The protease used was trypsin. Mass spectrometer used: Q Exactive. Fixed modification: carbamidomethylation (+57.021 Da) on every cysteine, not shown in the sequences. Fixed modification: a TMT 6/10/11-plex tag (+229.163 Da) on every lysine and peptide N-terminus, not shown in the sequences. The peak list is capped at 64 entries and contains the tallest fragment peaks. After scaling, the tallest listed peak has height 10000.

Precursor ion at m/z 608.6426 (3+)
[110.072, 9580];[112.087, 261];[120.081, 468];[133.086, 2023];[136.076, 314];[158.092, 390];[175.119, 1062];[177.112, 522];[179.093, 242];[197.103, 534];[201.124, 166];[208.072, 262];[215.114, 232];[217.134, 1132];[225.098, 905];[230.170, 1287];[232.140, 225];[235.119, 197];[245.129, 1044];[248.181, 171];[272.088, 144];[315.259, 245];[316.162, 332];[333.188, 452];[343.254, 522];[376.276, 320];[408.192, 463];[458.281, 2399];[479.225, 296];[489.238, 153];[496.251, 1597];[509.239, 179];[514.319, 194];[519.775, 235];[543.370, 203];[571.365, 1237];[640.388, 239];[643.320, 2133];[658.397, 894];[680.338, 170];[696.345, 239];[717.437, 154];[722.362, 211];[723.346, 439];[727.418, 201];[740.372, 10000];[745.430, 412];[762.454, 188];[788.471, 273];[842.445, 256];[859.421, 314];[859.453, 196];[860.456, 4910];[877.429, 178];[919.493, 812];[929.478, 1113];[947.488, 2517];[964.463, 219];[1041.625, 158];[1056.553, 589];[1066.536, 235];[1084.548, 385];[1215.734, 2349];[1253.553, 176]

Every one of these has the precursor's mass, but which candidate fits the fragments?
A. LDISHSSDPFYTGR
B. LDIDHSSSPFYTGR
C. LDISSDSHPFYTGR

C, i.e. LDISSDSHPFYTGR. Matching the b and y ions to the spectrum gives 12 for A, 11 for B and 17 for C.

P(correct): 0.99
Matched peaks:
740.372,y6
110.072,imm. H
860.456,b6
947.488,b7
458.281,b2
643.320,y5
496.251,y4
230.170,whole tag
571.365,b3
217.134,internal-PF-28
929.478,b7-18
175.119,y1
245.129,internal-PF
225.098,internal-SH
658.397,b4
919.493,a7
1056.553,a8
197.103,internal-SH-28
343.254,b1
120.081,imm. F
408.192,internal-PFY
333.188,y3
723.346,y6-17
745.430,b5
158.092,y1-17
1084.548,b8
316.162,y3-17
136.076,imm. Y
859.421,y7-18
479.225,y4-17
112.087,imm. R-17
842.445,b6-18
315.259,a1
640.388,b4-18
1066.536,b8-18
215.114,y2-17
232.140,y2
964.463,y8
722.362,y6-18
543.370,a3
727.418,b5-18
235.119,internal-HP
509.239,internal-PFYT
877.429,y7
1253.553,y11
201.124,internal-IS
717.437,a5